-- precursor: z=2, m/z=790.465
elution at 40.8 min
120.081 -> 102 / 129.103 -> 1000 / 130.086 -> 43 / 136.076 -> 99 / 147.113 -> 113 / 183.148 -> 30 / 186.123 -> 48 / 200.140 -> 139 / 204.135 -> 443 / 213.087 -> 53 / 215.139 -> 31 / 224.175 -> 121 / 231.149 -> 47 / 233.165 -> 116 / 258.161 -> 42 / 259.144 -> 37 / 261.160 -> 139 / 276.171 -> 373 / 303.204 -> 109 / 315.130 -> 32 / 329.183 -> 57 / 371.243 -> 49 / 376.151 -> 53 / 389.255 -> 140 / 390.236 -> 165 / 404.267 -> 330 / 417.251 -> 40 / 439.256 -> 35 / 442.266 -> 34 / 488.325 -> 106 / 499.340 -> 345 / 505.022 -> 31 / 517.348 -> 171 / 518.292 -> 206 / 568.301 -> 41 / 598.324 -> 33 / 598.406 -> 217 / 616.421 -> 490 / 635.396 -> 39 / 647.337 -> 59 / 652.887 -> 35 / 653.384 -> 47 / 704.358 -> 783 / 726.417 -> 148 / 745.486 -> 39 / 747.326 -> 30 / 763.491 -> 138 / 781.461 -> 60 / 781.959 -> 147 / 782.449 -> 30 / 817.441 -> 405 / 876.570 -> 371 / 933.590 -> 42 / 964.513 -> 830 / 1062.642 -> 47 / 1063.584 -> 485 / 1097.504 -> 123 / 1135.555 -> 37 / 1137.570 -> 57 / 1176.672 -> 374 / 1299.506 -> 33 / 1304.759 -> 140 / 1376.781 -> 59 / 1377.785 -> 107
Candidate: KFKLVFLGEQSVGK (very high)
Intensity explained: 87%
Backbone bonds with an ion: 13 of 13
Neutral mass: 1578.915 Da
Identified fragments: 120.081 [immonium F]; 129.103 [y1-H2O]; 130.086 [y1-NH3]; 147.113 [y1]; 186.123 [y2-H2O]; 204.135 [y2]; 233.165 [internal FL-CO]; 258.161 [b2-H2O]; 259.144 [b2-NH3]; 261.160 [internal FL]; 276.171 [b2]; 303.204 [y3]; 315.130 [internal GEQ]; 389.255 [internal FKL]; 390.236 [y4]; 404.267 [b3]; 417.251 [internal VFLG]; 488.325 [internal FKLV]; 499.340 [b4-H2O]; 517.348 [b4]; 518.292 [y5]; 598.406 [b5-H2O]; 616.421 [b5]; 647.337 [y6]; 652.887 [y12++]; 653.384 [y12++ iso1]; 704.358 [y7]; 726.417 [y13++]; 745.486 [b6-H2O]; 763.491 [b6]; 781.461 [prec-H2O++]; 781.959 [prec-NH3++]; 817.441 [y8]; 876.570 [b7]; 933.590 [b8]; 964.513 [y9]; 1062.642 [b9]; 1063.584 [y10]; 1176.672 [y11]; 1304.759 [y12]; 1376.781 [b12]

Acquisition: The sample analysed here came from Homo sapiens. Proteins were digested with trypsin. These are HCD spectra.